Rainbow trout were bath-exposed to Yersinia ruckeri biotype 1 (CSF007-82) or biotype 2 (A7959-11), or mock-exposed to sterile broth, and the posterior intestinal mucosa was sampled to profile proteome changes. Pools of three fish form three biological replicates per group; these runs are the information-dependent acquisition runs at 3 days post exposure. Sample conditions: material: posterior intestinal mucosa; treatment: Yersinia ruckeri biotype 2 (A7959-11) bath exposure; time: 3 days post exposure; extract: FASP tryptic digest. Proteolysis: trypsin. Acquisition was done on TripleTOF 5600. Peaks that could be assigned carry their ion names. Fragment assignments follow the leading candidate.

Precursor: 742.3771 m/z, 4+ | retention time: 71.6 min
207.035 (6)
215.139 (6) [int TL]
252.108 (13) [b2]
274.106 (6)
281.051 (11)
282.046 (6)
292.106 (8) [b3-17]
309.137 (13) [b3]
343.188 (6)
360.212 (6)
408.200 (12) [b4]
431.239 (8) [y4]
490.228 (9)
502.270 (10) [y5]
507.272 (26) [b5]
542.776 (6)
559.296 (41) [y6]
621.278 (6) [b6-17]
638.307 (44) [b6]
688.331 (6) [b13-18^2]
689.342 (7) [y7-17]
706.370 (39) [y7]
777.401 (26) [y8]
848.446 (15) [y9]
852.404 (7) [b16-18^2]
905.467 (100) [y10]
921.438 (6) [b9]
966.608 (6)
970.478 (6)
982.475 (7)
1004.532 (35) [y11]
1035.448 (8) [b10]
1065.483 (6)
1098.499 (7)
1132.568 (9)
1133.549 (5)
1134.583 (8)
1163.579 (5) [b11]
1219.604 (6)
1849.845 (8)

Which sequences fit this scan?
- NHGVVMPDANKETTLNQLVGAAFGAAGQR: 0.99

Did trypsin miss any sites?
After K11; 1 in total.

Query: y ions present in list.
y4, y5, y6, y7, y8, y9, y10 and y11.

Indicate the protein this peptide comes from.
Methylmalonate-semialdehyde/malonate-semialdehyde dehydrogenase [acylating], mitochondrial (LOC110497902, A0A060WPT0), residues 278 to 306.

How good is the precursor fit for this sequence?
The deviation from the calculated m/z of 742.3780 is -1.2 ppm.